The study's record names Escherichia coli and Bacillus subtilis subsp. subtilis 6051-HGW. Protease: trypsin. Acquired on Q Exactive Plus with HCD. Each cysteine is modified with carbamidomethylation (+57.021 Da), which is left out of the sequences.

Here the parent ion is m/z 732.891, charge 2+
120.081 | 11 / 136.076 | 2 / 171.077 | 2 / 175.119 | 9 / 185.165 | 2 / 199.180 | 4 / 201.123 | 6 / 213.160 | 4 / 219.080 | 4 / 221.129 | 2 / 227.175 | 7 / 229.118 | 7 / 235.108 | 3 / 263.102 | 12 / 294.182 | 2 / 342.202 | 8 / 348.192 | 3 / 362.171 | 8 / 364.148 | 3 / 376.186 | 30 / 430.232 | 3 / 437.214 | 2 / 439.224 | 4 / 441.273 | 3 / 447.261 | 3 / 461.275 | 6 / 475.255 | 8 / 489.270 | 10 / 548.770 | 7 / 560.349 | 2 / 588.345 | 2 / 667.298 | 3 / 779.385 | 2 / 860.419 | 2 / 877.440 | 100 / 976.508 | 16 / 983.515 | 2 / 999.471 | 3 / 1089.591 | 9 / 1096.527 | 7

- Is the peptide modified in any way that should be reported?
  No.

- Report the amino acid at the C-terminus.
  Arginine, R.

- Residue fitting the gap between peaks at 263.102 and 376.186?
  Gap 113.084: leucine or isoleucine (L/I), residue mass 113.084.

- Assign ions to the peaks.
  175.119  y1 +R
437.214  y3 +FD
667.298  y5 +TE
877.440  y7 +PI
439.224  y7++
976.508  y8 +V
1089.591  y9 +L
263.102  b2 +FD
376.186  b3 +I
489.270  b4 +L
860.419  y7-NH3
235.108  a2
348.192  a3
461.275  a4
185.165  internal LV-CO
199.180  internal IL-CO
201.123  internal DI-CO
213.160  internal LV
227.175  internal IL
229.118  internal DI
342.202  internal DIL
441.273  internal DILV
120.081  immonium F

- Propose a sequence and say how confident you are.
  FDILVPITEFDR 99%